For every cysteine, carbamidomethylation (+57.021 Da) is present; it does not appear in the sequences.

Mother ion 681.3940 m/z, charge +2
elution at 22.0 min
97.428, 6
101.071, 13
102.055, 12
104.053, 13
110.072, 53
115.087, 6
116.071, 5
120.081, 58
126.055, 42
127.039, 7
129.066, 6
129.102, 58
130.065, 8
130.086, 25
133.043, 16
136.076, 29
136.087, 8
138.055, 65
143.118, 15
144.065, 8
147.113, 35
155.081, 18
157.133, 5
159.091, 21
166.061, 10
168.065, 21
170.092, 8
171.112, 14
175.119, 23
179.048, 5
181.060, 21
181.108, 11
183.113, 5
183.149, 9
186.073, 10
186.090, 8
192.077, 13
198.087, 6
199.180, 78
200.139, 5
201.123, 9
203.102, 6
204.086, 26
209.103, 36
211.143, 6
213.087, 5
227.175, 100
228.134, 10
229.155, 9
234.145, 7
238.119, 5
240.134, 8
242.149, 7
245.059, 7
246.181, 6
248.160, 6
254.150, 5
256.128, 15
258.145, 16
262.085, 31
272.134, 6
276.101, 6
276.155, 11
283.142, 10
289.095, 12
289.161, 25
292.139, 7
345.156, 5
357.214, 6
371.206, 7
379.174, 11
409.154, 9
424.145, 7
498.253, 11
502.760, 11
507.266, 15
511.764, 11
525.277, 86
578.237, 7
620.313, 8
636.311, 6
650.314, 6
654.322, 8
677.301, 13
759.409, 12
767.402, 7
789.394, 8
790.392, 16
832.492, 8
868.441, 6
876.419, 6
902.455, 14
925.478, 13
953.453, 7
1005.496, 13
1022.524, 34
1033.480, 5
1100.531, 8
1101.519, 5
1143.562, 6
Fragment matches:
* 147.113 = y1
* 234.145 = y2
* 371.206 = y3
* 525.277 = y5
* 654.322 = y6
* 767.402 = y7
* 868.441 = y8
* 925.478 = y9
* 1022.524 = y10
* 511.764 = y10^2
* 227.175 = b2
* 129.102 = y1-18
* 130.086 = y1-17
* 507.266 = y5-18
* 636.311 = y6-18
* 1005.496 = y10-17
* 502.760 = y10-18^2
* 199.180 = a2
* 238.119 = PGT-18 internal
* 256.128 = PGT internal
* 292.139 = PGH internal
* 379.174 = PGHS internal
* 498.253 = PGTLE internal
* 102.055 = Imm-E
* 110.072 = Imm-H
Possible sequences:
1. ILIPGTLEPGHSK [0.99]
Modified residues: none
Elemental formula: C62H104N16O18
Calculated mass: 1360.7715 Da
Error: +1.5 ppm
Share of listed intensity explained: 40%
Protein: Myeloid cell surface antigen CD33 (CD33, P20138)
Species: Homo sapiens
Residues the ladder does not order: P9-G10

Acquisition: Source species: Homo sapiens. Enzymatic digestion was performed using trypsin. MS instrument: Q Exactive | fragmentation: HCD.